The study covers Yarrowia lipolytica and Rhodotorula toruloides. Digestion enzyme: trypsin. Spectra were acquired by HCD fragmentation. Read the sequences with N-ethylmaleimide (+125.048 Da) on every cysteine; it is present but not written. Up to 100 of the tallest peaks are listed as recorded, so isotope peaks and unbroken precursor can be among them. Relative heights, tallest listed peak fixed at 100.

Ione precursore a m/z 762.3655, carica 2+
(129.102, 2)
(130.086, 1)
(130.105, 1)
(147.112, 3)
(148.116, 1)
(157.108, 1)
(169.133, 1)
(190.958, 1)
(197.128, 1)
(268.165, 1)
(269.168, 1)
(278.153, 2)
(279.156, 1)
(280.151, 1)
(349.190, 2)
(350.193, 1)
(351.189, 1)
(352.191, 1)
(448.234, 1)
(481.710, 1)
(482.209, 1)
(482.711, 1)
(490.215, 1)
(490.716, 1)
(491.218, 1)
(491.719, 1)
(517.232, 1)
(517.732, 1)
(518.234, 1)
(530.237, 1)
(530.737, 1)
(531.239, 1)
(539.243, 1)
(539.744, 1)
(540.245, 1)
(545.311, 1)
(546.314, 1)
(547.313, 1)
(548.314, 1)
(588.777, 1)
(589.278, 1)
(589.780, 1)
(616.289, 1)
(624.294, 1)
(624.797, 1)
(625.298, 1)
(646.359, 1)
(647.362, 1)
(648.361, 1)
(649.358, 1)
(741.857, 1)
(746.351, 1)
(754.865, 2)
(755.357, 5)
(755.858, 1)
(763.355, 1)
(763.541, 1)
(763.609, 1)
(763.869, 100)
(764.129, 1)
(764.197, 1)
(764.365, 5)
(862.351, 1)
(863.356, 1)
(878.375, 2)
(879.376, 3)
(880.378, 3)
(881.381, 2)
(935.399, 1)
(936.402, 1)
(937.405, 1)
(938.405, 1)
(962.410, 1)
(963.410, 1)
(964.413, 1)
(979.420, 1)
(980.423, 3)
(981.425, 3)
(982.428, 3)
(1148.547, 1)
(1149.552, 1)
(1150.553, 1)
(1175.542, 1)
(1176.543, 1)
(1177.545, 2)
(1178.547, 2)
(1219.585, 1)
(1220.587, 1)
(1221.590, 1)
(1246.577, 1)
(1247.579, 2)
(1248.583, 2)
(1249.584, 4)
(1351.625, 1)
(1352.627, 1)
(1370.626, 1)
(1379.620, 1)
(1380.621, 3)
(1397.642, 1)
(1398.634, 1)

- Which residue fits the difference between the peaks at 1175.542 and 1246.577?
  That is a gap of 71.035, so it matches alanine (A) (residue mass 71.037).

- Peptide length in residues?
  It has 13 residues.

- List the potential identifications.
  RQYSNNDTPVAMK
Probability correct: 0.99
Runners-up: none

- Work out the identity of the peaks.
  129.10 y1-H2O+, 130.09 y1-NH3+, 130.11 y1-H2O+ isotope, 147.11 y1+, 148.12 y1+ isotope, 268.17 int(PVA), 278.15 y2+, 279.16 y2+ isotope, 349.19 y3+, 448.23 b3+, 490.22 b8++, 545.31 y5+, 646.36 y6+, 878.38 b7+, 979.42 b8+, 1175.54 b10+, 1246.58 b11+

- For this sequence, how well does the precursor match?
  The theoretical m/z is 762.3672, which gives an error of -2.2 ppm.

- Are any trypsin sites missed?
  The chain stayed uncut after R1, which makes 1.

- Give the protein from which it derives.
  RHTO0S09e07470g1_1 (RHTO0S_09e07470g, A0A061B4D8, Rhodotorula toruloides), residues 276 to 288; the same sequence is also encoded elsewhere (other genes: 4).

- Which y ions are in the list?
  y1, y2, y3, y5 and y6.